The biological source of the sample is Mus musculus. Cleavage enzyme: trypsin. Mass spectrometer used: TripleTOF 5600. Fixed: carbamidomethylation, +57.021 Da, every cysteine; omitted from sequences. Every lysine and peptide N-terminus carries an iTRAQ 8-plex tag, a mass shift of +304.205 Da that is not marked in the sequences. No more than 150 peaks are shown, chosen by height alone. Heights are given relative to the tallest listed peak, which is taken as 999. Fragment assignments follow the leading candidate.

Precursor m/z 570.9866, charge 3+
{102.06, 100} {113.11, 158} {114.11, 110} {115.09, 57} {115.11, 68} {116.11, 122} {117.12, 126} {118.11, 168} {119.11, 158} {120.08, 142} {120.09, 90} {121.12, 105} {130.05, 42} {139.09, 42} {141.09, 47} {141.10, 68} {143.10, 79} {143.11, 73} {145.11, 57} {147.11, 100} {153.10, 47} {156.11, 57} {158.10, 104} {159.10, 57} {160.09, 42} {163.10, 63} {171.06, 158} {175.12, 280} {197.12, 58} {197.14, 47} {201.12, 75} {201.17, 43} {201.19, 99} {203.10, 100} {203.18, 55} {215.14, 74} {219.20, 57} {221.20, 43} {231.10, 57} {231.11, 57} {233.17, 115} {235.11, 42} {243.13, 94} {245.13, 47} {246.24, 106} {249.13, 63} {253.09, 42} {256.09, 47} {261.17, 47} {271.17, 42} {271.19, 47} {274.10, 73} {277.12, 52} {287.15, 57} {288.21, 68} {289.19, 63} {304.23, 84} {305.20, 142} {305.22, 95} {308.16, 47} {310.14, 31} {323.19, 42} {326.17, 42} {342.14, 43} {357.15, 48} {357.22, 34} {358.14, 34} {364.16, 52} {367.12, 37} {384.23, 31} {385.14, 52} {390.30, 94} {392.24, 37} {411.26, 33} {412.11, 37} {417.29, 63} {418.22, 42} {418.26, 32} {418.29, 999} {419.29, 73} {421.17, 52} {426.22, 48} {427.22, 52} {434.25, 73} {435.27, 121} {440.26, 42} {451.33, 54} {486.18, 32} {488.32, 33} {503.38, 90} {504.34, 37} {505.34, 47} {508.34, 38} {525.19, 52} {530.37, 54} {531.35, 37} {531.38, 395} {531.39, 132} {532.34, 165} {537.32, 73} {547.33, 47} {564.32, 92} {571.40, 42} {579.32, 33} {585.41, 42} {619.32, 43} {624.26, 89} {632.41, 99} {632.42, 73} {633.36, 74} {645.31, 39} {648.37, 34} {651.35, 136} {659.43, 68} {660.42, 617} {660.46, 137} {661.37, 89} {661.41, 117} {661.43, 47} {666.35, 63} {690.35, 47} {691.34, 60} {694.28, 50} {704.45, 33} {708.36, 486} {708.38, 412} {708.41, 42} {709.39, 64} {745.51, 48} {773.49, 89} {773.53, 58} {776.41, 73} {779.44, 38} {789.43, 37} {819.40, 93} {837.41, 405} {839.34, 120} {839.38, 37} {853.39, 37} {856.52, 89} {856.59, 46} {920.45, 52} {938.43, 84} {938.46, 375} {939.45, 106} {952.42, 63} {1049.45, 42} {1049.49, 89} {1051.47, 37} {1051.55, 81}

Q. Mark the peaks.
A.
| m/z | ion |
|---|---|
| 175.12 | y1 +R |
| 288.21 | y2 +L |
| 435.27 | y3 +F |
| 564.32 | y4 +E |
| 651.35 | y5 +S |
| 708.36 | y6 +G |
| 837.41 | y7 +E |
| 938.46 | y8 +T |
| 1051.55 | y9 +I |
| 418.29 | b1 +L |
| 531.38 | b2 +L |
| 660.42 | b3 +E |
| 158.10 | y1-NH3 |
| 271.17 | y2-NH3 |
| 690.35 | y6-H2O |
| 691.34 | y6-NH3 |
| 819.40 | y7-H2O |
| 920.45 | y8-H2O |
| 390.30 | a1 |
| 503.38 | a2 |
| 632.42 | a3 |
| 203.10 | TE-CO internal |
| 215.14 | IT internal |
| 231.10 | TE internal |
| 243.13 | LE internal |
| 277.12 | EF internal |
| 421.17 | GSEF internal |
| 102.06 | Imm-E |
| 113.11 | reporter ion |
| 114.11 | reporter ion |
| 115.11 | reporter ion |
| 116.11 | reporter ion |
| 117.12 | reporter ion |
| 118.11 | reporter ion |
| 119.11 | reporter ion |
| 121.12 | reporter ion |

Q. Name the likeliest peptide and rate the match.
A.
- LLEITEGSEFLR	almost certain

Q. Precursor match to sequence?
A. Using the theoretical m/z of 570.9908, one obtains an error of -7.4 ppm.